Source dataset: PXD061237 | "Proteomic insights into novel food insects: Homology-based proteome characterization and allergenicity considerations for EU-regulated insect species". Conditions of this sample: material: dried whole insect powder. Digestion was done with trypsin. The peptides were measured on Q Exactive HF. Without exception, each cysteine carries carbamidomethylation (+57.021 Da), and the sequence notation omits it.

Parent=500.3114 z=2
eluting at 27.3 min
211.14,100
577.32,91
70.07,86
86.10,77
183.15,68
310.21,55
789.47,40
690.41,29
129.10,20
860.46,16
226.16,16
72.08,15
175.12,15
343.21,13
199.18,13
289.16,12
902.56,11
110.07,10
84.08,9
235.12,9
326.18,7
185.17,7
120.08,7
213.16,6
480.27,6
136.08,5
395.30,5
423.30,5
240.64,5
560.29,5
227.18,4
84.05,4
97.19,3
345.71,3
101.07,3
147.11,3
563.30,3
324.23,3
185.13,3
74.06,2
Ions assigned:
175.12  y1 +R
343.21  y3 +PA
480.27  y4 +H
240.64  y4++
577.32  y5 +P
289.16  y5++
690.41  y6 +L
345.71  y6++
789.47  y7 +V
902.56  y8 +L
211.14  b2 +PL
310.21  b3 +V
423.30  b4 +L
326.18  y3-NH3
560.29  y5-NH3
183.15  a2
395.30  a4
185.17  internal LV-CO
213.16  internal LV
235.12  internal PH
70.07  Imm-P
72.08  Imm-V
86.10  Imm-L/I
110.07  Imm-H
Possible sequences: {"PLVLPHPAR": "confident"}
PTMs: none
Formula: C47H78N14O10
Precursor error: +5.7 ppm
Matched intensity: 86%
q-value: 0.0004
Source protein: Vitellogenin A (VgA, A0A1L5LBJ0)
Residues: 979-987
Measured neutral mass: 998.608 Da
Order not fixed by the main ion series: P7-A8